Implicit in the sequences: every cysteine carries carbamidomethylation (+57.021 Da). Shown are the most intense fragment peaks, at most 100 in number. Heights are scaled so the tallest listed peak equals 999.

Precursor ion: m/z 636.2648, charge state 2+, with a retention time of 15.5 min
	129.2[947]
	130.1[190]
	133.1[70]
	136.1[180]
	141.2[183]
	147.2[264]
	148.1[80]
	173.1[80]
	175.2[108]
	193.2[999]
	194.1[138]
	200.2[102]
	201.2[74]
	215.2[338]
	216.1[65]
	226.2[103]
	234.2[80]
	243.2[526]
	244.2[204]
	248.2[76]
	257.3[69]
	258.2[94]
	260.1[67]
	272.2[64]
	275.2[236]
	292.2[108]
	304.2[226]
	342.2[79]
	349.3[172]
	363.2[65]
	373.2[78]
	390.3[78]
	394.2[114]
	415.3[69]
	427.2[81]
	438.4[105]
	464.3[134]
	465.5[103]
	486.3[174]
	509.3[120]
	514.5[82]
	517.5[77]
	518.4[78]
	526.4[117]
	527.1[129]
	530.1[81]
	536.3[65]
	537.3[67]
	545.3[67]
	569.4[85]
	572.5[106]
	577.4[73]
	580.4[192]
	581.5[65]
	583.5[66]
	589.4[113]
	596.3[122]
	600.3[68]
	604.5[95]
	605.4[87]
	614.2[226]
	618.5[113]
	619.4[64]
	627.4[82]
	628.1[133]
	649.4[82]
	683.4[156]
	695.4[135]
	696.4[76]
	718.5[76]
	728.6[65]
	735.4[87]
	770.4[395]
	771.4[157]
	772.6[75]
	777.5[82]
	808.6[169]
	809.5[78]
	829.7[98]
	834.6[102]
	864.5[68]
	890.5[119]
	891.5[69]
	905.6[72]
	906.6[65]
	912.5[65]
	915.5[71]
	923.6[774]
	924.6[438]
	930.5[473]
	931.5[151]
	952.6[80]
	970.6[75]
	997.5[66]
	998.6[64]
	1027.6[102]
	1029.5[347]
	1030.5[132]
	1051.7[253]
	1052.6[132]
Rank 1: LEVCSSSDCSK
Conf.: confident, 99%
Mods: only the fixed ones; Formula: C48H82N14O22S2; Theoretical neutral mass: 1270.5170 Da; Intensity explained: 31%; Bond coverage: 9 of 10; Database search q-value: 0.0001; Protein's organism: Exaiptasia diaphana; Observed mass: 1270.515 Da
Ion assignments: y1 = 147.2 | y2 = 234.2 | y3 = 394.2 | y4 = 509.3 | y5 = 596.3 | y6 = 683.4 | y7 = 770.4 | y8 = 930.5 | y9 = 1029.5 | b2 = 243.2 | b3 = 342.2 | b5 = 589.4 | y1-H2O = 129.2 | a2 = 215.2 | precursor-H2O²⁺ = 627.4 | y7 isotope = 771.4 | y8 isotope = 931.5 | y9 isotope = 1030.5

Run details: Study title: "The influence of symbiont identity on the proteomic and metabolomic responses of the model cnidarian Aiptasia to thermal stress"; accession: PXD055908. Organism of origin: Exaiptasia diaphana. Sample details: material: host tissue fraction (symbionts removed). Proteolysis: trypsin. For these measurements the instrument was Orbitrap Fusion Lumos and fragmentation was done by HCD. Fragment tolerance: 0.5 m/z.